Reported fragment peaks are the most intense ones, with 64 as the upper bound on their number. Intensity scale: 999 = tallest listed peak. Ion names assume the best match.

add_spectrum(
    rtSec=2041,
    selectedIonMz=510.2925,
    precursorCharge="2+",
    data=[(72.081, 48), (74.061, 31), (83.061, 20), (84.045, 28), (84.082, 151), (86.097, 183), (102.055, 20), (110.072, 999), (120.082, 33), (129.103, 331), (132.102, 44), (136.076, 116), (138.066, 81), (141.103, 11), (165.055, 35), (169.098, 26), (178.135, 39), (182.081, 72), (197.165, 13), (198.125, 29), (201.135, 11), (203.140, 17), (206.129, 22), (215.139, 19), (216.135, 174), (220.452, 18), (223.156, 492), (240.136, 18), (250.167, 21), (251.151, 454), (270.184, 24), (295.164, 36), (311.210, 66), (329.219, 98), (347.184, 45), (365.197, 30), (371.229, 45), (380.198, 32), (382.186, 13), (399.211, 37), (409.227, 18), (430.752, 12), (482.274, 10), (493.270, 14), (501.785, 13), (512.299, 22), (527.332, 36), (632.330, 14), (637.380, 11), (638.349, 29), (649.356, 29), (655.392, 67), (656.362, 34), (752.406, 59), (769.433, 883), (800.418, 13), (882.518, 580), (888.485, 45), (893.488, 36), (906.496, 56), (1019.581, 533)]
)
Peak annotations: immonium H 110.072; y_7+ 769.433; y_8+ 882.518; precursor+ 1019.581; a_2+ 223.156; b_2+ 251.151; immonium L/I 86.097; y_6+ 655.392; y_7-NH3+ 752.406; b_8+ 888.485; b_3-H2O+ 347.184; y_4+ 371.229; y_1+ 132.102; internal-NQR 399.211; y_5+ 527.332; b_3+ 365.197; b_5+ 649.356; immonium Q-NH3 84.045; internal-PA 169.098; internal-LNQR 512.299; internal-PAA 240.136; b_7++ 409.227; y_2+ 203.140; b_5-NH3+ 632.330; b_7-NH3+ 800.418; precursor-NH3++ 501.785; internal-PA-CO 141.103
Top candidate: HLNQRPAAL (almost certain, 99%)
Modified residues: none; Formula: C44H74N16O12; Precursor mass error: +3.2 ppm; Share of listed intensity explained: 73%; Bonds covered: 7 of 8; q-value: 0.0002; Source protein: TELO2-interacting protein 1 homolog (TTI1, O43156); Position in protein: 791-799; Protein's organism: Homo sapiens; Stretches of unproven order: P6-A7

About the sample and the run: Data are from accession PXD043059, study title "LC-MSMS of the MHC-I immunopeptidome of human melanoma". Source organism: Homo sapiens. Conditions of this sample: extract: MHC class I immunoprecipitated peptides. The peptides were analyzed without enzymatic digestion. Measured on orbitrap.